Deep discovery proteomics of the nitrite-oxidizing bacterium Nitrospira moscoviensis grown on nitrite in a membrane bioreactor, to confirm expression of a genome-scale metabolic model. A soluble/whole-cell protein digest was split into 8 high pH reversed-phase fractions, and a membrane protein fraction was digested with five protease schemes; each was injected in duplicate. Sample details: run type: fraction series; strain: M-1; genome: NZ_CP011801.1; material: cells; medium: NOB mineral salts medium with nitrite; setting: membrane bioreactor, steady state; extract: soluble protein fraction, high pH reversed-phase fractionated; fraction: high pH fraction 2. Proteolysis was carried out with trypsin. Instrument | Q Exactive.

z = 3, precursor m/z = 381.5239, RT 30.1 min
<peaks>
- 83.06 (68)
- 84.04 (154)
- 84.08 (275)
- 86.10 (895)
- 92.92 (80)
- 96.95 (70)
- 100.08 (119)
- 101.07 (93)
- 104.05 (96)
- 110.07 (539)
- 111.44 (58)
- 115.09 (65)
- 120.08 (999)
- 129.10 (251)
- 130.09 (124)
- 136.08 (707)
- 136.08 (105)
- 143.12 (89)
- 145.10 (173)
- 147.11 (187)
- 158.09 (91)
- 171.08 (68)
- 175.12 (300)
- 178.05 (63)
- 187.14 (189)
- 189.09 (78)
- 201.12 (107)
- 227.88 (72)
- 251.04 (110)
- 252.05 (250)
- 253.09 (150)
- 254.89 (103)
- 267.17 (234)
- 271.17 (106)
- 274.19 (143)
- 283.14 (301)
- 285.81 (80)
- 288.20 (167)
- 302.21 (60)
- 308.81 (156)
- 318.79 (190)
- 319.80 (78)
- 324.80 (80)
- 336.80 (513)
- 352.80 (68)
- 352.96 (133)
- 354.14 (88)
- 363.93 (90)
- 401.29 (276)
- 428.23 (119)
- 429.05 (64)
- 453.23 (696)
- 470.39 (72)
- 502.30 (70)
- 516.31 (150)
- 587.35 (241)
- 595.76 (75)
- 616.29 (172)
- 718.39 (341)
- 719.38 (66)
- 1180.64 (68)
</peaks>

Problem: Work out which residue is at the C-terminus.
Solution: Arginine, R.

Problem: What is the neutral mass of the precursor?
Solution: 1141.550 Da, found by subtracting 1.00728 from the m/z and multiplying the difference by 3.

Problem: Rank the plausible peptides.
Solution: ATDHMADIIR
Estimated probability: 0.99

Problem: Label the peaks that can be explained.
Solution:
imm. L/I	86.10
imm. H	110.07
y6	718.39
y1	175.12
y3	401.29
y5	587.35
a2	145.10
y2	288.20
y4	516.31
y7++	428.23
y2-NH3	271.17
imm. M	104.05
y1-NH3	158.09
internal TDH	354.14